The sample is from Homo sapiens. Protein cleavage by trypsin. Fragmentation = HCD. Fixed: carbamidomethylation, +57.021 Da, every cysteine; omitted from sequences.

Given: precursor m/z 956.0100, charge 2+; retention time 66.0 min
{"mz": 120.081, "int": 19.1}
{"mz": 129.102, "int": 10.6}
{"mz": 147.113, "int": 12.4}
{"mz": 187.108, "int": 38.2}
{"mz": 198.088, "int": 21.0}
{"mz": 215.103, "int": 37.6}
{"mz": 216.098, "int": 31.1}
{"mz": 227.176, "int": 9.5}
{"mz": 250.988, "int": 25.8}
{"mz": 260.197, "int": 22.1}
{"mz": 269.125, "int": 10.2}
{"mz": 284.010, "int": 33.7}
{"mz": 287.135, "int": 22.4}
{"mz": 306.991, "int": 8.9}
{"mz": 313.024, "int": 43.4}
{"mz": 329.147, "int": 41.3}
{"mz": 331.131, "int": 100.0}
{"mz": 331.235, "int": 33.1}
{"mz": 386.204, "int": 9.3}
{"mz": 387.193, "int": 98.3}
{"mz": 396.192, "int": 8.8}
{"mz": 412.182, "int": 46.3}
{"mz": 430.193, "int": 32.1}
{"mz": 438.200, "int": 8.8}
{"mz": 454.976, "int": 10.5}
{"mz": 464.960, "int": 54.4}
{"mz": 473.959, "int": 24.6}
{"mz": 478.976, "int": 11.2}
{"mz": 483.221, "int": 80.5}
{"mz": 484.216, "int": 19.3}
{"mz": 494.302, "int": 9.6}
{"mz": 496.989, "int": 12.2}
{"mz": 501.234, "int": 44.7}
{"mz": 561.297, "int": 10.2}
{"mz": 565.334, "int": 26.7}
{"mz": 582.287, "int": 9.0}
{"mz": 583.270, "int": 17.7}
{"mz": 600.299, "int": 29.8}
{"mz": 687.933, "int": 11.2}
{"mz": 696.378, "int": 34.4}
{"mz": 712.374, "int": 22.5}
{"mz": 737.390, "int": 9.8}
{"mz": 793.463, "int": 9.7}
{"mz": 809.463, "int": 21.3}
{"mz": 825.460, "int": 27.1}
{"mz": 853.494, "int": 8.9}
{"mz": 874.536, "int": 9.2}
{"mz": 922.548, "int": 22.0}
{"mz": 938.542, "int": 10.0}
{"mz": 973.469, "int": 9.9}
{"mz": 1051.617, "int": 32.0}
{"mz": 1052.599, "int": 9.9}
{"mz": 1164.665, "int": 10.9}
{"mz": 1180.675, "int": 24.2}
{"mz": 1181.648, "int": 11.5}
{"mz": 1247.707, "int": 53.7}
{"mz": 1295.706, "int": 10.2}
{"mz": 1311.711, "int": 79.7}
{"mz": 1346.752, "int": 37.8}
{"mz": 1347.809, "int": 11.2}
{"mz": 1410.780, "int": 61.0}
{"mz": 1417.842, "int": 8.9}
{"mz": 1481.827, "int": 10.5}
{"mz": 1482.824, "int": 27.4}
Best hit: DVNTAVMELLIM(ox)AYALK - 99%
Molecular formula: C85H143N19O26S2 | Monoisotopic mass: 1909.9893 Da | Precursor mass error: +8.4 ppm | Protein match: Phosphoribosyl pyrophosphate synthase-associated protein 1 (PRPSAP1, Q14558) | Protein positions: 69-85
Peak annotations: 147.113 = y1, 260.197 = y2, 331.235 = y3, 494.302 = y4, 565.334 = y5, 712.374 = y6, 825.460 = y7, 938.542 = y8, 1051.617 = y9, 1180.675 = y10, 1311.711 = y11, 1410.780 = y12, 1481.827 = y13, 215.103 = b2, 329.147 = b3, 430.193 = b4, 501.234 = b5, 600.299 = b6, 973.469 = b9, 129.102 = y1-H2O, 1247.707 = y11-CH4SO, 412.182 = b4-H2O, 483.221 = b5-H2O, 582.287 = b6-H2O, 583.270 = b6-NH3, 187.108 = a2, 198.088 = internal-NT-H2O, 216.098 = internal-NT, 227.176 = internal-LL, 269.125 = internal-NTA-H2O, 287.135 = internal-NTA, 386.204 = internal-VNTA